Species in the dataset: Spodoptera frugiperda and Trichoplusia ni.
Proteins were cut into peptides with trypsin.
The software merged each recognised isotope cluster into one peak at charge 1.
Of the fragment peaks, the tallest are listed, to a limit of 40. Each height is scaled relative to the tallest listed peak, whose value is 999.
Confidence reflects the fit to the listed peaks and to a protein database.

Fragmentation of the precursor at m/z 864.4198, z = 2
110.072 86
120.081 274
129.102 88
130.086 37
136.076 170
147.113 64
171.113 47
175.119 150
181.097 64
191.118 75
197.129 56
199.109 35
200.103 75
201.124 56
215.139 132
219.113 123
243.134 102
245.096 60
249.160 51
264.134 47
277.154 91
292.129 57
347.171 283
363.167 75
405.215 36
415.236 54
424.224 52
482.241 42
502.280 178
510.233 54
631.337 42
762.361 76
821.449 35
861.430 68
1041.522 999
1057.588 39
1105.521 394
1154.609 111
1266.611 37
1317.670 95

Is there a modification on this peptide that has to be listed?
Yes, this peptide has oxidation on M7.

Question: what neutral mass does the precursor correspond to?
The value is 1726.825 Da, the product of (m/z − 1.00728) and 2.

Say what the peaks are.
immonium F: 120.081
immonium Y: 136.076
y1: 175.119
a2: 191.118
b2: 219.113
b3: 347.171
int(AQY): 363.167
int(QYL): 405.215
a4: 482.241
y4: 502.280
b4: 510.233
y6: 762.361
y7: 861.430
y9-CH4SO: 1041.522
y9: 1105.521
y10-CH4SO: 1154.609
y11-CH4SO: 1317.670

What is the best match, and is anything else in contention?
FAQYLPM[Oxidation]VMEPVMR
Posterior probability: 0.99